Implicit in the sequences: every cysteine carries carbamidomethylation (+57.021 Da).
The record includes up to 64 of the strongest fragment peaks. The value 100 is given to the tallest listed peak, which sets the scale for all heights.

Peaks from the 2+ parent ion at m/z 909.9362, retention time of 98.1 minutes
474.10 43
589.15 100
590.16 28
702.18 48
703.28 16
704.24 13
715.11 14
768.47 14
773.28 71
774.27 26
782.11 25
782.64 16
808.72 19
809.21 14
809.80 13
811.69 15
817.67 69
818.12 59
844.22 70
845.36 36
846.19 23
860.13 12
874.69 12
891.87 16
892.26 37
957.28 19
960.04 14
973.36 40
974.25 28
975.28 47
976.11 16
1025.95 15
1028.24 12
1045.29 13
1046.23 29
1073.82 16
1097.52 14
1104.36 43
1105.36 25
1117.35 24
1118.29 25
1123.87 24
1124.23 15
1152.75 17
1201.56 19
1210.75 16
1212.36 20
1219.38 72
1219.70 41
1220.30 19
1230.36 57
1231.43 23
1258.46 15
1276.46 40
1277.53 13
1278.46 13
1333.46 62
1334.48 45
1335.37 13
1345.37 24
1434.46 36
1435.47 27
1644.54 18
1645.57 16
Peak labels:
474.10 → y3
589.15 → y4
590.16 → y4 M+1
702.18 → y5
703.28 → y5 M+1
715.11 → b8
773.28 → y6
774.27 → y6 M+1
782.11 → y14^2
817.67 → y15^2
844.22 → y7
845.36 → y7 M+1
957.28 → b10-H2O
973.36 → y8
974.25 → y8 M+1
975.28 → b10
976.11 → b10 M+1
1028.24 → b11-H2O
1046.23 → b11
1104.36 → y9
1105.36 → y9 M+1
1117.35 → b12
1212.36 → b13-H2O
1219.38 → y10
1230.36 → b13
1231.43 → b13 M+1
1258.46 → y11-H2O
1276.46 → y11
1277.53 → y11 M+1
1333.46 → y12
1334.48 → y12 M+1
1345.37 → b14
1434.46 → y13
1435.47 → y13 M+1
1644.54 → b16
1645.57 → b16 M+1
Proposed peptide: ALAETGGDMEAAIDWLR (confident)
Molecular formula: C78H123N21O27S
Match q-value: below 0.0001
Neutral mass: 1817.858 Da

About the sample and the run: Sample species: Rhizobium cf. leguminosarum. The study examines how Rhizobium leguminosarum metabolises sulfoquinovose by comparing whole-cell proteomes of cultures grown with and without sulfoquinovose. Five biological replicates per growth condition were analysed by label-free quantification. Experimental condition: material: whole cell lysate; treatment: sulfoquinovose. Peptides were generated by digestion with trypsin. The mass spectrometer used was LTQ Orbitrap Elite, with CID as the fragmentation method. Fragments were measured at unit resolution, so match them within 0.5 m/z.